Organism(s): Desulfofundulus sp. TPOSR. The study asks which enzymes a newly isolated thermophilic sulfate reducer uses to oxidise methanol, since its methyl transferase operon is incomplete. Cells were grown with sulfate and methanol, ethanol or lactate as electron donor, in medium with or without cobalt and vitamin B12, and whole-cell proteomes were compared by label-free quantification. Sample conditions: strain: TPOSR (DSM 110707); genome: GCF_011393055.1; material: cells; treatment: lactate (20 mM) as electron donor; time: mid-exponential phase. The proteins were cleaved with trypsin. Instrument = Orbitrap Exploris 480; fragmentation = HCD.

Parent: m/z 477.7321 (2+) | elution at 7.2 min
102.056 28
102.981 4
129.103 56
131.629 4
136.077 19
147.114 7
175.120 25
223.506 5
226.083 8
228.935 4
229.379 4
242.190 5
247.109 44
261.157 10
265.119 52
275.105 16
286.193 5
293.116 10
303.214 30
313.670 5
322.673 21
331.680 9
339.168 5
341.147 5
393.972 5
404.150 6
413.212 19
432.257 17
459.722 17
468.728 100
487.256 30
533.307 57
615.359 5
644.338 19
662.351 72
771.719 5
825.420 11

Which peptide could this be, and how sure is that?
{"EYETEKR": 0.99}

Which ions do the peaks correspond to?
102.056,a(1)+
136.077,immonium Y
175.120,y(1)+
265.119,a(2)+
275.105,b(2)-H2O+
286.193,y(2)-NH3+
293.116,b(2)+
303.214,y(2)+
322.673,y(5)-H2O++
331.680,y(5)++
404.150,b(3)-H2O+
413.212,y(6)++
432.257,y(3)+
468.728,parent-H2O++
533.307,y(4)+
644.338,y(5)-H2O+
662.351,y(5)+
825.420,y(6)+